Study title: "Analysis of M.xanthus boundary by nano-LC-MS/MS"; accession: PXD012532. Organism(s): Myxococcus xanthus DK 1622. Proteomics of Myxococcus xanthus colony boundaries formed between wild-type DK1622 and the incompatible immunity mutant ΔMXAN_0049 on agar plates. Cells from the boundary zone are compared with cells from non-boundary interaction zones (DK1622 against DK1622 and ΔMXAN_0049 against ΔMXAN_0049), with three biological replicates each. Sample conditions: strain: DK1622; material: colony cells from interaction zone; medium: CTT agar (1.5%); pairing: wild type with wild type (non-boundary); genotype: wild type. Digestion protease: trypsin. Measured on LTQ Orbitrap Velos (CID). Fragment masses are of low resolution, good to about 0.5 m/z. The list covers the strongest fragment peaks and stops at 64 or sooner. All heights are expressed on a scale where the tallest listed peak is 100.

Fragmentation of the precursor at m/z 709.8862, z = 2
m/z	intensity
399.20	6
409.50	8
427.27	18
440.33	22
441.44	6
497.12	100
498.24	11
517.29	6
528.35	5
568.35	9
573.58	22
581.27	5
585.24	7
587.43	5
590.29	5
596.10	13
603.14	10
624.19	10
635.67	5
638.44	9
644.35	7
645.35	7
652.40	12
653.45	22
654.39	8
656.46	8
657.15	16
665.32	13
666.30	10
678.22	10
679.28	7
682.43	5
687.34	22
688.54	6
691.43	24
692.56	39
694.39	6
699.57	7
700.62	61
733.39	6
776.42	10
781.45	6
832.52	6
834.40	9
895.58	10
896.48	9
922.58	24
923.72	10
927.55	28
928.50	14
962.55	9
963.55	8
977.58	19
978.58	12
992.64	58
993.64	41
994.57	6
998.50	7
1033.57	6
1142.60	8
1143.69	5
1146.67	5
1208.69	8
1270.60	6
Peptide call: LPSEPPTSLPPQR - 0.90
Modified residues: none | Molecular formula: C63H103N17O20 | Calculated mass: 1417.7565 Da | Protein: Encapsulin nanocompartment cargo protein EncB (encB, Q1D6H3) | Protein positions: 113-125 | Taxon: Myxococcus xanthus
Matched peaks:
399.20: a4
427.27: b4
497.12: y9²⁺ or y4
653.45: y12²⁺
694.39: a7
700.62: precursor-H2O²⁺
895.58: y8
922.58: b9
923.72: b9 isotope
992.64: y9
993.64: y9 isotope
1208.69: y11